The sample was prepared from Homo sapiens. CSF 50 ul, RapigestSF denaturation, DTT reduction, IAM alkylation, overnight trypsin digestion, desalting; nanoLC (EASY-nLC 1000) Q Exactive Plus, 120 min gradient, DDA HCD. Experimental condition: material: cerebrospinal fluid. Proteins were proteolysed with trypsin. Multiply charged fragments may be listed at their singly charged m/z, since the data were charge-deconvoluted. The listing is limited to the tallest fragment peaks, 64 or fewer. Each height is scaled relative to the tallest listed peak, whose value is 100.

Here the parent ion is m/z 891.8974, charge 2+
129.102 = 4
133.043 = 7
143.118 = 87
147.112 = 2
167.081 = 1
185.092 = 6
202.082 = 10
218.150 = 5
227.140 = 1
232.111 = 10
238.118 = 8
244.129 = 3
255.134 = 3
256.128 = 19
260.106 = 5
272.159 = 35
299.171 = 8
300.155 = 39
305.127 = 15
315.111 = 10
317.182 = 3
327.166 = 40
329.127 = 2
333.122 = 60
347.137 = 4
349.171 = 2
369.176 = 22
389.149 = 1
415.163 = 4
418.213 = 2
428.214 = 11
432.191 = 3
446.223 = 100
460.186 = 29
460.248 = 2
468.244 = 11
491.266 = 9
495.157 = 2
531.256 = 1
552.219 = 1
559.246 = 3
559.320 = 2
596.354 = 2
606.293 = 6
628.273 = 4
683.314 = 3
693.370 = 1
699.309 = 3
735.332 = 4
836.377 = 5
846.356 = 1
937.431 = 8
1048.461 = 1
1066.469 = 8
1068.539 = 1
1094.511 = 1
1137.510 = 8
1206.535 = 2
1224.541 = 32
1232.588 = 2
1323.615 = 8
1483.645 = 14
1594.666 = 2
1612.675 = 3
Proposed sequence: (+57.02)-IEC(+57.02)VSAETTEDC(+57.02)IAK - 0.80
Measured neutral mass: 1781.780 Da
Assignments: 129.102 y(1)-H2O+ | 133.043 imm(C(cam)) | 143.118 a(1)+ | 147.112 y(1)+ | 218.150 y(2)+ | 232.111 internal C(+57.02)V-CO | 260.106 internal C(+57.02)V | 272.159 a(2)+ | 300.155 b(2)+ | 329.127 internal C(+57.02)VS-H2O | 347.137 internal C(+57.02)VS | 389.149 internal EC(+57.02)V | 432.191 a(3)+ | 460.186 b(3)+ | 491.266 y(4)+ | 531.256 a(4)+ | 559.246 b(4)+ | 606.293 y(5)+ | 628.273 b(5)-H2O+ | 699.309 b(6)-H2O+ | 735.332 y(6)+ | 836.377 y(7)+ | 846.356 b(7)+ | 937.431 y(8)+ | 1048.461 b(9)+ | 1066.469 y(9)+ | 1137.510 y(10)+ | 1206.535 y(11)-H2O+ | 1224.541 y(11)+ | 1323.615 y(12)+ | 1483.645 y(13)+ | 1594.666 y(14)-H2O+ | 1612.675 y(14)+